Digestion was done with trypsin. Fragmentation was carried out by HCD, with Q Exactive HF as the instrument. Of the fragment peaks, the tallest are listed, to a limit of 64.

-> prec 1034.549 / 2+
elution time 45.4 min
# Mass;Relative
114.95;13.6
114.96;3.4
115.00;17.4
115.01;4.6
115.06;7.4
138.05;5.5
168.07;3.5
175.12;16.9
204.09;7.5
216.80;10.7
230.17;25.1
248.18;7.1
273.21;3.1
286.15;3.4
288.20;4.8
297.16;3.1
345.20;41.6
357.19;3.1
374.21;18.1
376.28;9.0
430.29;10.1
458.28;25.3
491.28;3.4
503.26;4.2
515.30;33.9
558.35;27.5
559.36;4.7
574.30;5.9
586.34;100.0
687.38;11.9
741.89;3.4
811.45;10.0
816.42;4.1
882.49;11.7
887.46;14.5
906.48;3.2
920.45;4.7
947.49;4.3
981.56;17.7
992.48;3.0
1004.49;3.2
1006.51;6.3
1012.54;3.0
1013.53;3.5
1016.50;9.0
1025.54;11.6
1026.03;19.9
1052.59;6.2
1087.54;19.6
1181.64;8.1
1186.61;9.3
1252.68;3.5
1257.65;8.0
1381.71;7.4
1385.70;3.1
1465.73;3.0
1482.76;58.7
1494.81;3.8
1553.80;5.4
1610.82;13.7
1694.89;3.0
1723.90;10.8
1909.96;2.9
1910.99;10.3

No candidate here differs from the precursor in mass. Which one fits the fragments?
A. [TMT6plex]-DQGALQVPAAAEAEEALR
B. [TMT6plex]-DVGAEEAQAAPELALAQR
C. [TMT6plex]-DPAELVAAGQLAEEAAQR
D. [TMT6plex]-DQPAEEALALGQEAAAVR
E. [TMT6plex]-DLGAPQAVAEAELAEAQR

The answer is E, [TMT6plex]-DLGAPQAVAEAELAEAQR. How many b and y ions does each candidate match? 4 for A, 6 for B, 9 for C, 3 for D and 30 for E.

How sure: near certain, 99%
Labelled peaks:
175.12: y1
374.21: y3
503.26: y4
574.30: y5
687.38: y6
816.42: y7
887.46: y8
1016.50: y9
1087.54: y10
1186.61: y11
1257.65: y12
1385.70: y13
1482.76: y14
741.89: y14(2+)
1553.80: y15
1610.82: y16
1723.90: y17
345.20: b1
458.28: b2
515.30: b3
586.34: b4
811.45: b6
882.49: b7
981.56: b8
1052.59: b9
1181.64: b10
1252.68: b11
1381.71: b12
1494.81: b13
1694.89: b15
286.15: y2-NH3
357.19: y3-NH3
1465.73: y14-NH3
430.29: a2
558.35: a4
1025.54: p-H2O(2+)
1026.03: p-NH3(2+)
297.16: int. APQ
230.17: tag ion